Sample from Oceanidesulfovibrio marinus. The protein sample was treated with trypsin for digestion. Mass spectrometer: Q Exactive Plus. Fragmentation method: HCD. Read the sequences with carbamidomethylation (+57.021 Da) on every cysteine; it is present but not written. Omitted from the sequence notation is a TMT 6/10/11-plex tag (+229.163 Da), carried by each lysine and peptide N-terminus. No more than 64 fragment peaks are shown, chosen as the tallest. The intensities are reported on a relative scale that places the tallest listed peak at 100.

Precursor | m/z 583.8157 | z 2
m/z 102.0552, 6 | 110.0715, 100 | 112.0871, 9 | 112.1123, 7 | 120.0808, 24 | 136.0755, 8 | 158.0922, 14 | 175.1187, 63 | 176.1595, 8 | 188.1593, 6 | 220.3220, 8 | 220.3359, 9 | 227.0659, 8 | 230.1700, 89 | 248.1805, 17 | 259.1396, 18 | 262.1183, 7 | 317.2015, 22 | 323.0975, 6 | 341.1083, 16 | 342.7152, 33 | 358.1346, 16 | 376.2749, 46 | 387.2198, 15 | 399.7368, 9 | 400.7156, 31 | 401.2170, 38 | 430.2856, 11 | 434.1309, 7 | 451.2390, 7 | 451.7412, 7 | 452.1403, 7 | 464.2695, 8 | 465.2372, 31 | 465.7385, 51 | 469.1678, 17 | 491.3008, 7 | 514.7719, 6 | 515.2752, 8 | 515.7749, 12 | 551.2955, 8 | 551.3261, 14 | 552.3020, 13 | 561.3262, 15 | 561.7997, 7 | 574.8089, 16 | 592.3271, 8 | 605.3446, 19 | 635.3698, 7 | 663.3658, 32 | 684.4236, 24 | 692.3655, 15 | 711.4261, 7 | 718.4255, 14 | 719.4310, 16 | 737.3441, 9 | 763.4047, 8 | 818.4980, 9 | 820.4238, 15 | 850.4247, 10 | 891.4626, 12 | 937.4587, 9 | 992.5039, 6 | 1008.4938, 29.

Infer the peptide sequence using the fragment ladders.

Precursor m/z 583.8157 at 2+ works out to 1165.617 Da neutral mass.

y series (read from the C-terminus; start 19.018, water plus a proton):
y1 175.1187: +156.1009 = R
y(n) 737.3441: +562.2254 = a gap of unknown composition
y(n) 850.4247: +113.0806 = L/I
From the last y ion up to MH+: 316.20 = S with the terminal +229.16

Here is the b series, read from the N-terminus and starting from a proton (1.007):
b1 317.2015: +316.1942 = S with the terminal +229.16
b2 430.2856: +113.0841 = L/I
b3 561.3262: +131.0406 = M
b4 692.3655: +131.0393 = M
b5 763.4047: +71.0392 = A
b6 820.4238: +57.0191 = G
b7 891.4626: +71.0388 = A
b8 992.5039: +101.0413 = T
Gap between the last b ion and the whole peptide (MH+, less water): 156.11 = R

The sequence assigned to this spectrum is SLMMAGATR, and its computed mass is 1165.615 Da. Caveat: nothing in these steps tells L from I.

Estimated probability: 0.99
Peak labels:
112.0871	immonium R-NH3
158.0922	y1-NH3
175.1187	y1
230.1700	whole tag
259.1396	y2-NH3
317.2015	b1
430.2856	b2
561.3262	b3
574.8089	precursor-H2O++
692.3655	b4
737.3441	y7
763.4047	b5
820.4238	b6
850.4247	y8
891.4626	b7
992.5039	b8